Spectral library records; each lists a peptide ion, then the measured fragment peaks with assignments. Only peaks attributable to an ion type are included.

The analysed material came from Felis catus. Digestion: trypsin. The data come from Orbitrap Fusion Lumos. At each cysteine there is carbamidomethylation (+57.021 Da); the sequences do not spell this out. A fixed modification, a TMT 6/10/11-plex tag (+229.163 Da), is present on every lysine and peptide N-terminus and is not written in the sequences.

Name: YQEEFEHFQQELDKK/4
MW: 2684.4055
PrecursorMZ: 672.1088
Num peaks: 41
102.055 8 E immonium
110.071 62 H immonium
120.080 20 F immonium
230.170 27 tag ion
239.114 5 int EH-CO
267.109 5 int EH
277.119 5 int EF
285.133 4 int HF
367.270 31 y2(2+)
376.275 12 y1
393.233 7 b1
424.785 5 y3(2+)
481.325 10 y4(2+)
521.291 9 b2
544.314 21 y9(3+)
545.847 20 y5(2+)
587.328 11 y10(3+)
596.776 43 b7(2+)
601.363 12 y6-NH3(2+)
609.876 30 y6(2+)
650.333 17 b3
664.898 17 y7-H2O(2+)
665.392 27 y7-NH3(2+)
667.608 6 precursor-H2O(4+)
667.853 17 precursor-NH3(4+)
668.103 22 precursor-NH3(4+) 13C
670.307 7 b8(2+)
673.904 38 y7(2+)
733.534 4 y2
734.339 14 b9(2+)
747.440 75 y8(2+)
751.378 5 a4
779.377 45 b4
798.369 7 b10(2+)
815.967 12 y9(2+)
871.482 6 y10-H2O(2+)
898.444 7 a5
926.444 24 b5
1027.494 11 a6
1055.486 100 b6
1192.551 6 b7
Probability correct: 0.99

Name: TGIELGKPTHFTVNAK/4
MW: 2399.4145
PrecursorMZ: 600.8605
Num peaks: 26
110.071 42 H immonium
120.080 19 F immonium
230.169 43 tag ion
376.275 65 y1
415.286 9 int GK
447.312 28 y2
473.324 9 a3
498.300 54 b10(3+)
501.325 7 b3
544.327 10 y3-NH3
547.323 20 b11(3+)
561.354 90 y3
570.360 8 b7-H2O(2+)
579.367 100 b7(2+)
581.005 27 b12(3+)
596.357 15 precursor-H2O(4+)
630.365 26 b4
652.044 11 b14(3+)
660.422 35 y4
669.412 24 b9-H2O(2+)
678.416 74 b9(2+)
743.443 10 b5
746.945 36 b10(2+)
761.469 40 y5
829.488 7 y11(2+)
908.536 16 y6
Probability correct: 0.99